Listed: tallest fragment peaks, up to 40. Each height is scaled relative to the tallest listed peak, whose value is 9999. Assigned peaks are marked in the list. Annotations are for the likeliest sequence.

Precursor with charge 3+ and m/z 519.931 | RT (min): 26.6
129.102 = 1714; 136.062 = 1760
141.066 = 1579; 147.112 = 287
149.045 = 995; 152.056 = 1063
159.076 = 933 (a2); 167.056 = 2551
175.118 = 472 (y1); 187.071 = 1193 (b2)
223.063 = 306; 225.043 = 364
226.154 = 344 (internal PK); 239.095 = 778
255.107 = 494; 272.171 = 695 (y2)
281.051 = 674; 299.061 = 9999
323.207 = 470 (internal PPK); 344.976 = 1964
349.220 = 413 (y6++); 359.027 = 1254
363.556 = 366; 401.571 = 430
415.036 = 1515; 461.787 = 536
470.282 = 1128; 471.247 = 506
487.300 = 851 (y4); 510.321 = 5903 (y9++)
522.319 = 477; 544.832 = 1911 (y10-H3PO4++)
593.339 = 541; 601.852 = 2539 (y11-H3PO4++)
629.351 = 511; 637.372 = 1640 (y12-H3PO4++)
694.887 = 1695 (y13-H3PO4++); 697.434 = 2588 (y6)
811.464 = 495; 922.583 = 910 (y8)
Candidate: ADANS[Phospho]PPKPLSKPR, near certain
PTMs: phosphorylation on S5
Formula: C64H109N20O23P
Monoisotopic mass: 1556.7712 Da
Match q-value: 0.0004
Protein match: DNA (cytosine-5)-methyltransferase 1 (DNMT1, P26358)
Organism: Homo sapiens
Neutral mass: 1556.771 Da
Cleavage: one end was not made by the enzyme
Stretches of unproven order: A1-D2, A3-S5, P7-K8, P9-L10, S11-K12

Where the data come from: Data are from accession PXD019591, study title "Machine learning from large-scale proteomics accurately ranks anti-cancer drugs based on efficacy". Taxonomy: Homo sapiens. Conditions of this sample: material: cancer cell line. Digestion was done with trypsin. Instrument: Q Exactive Plus.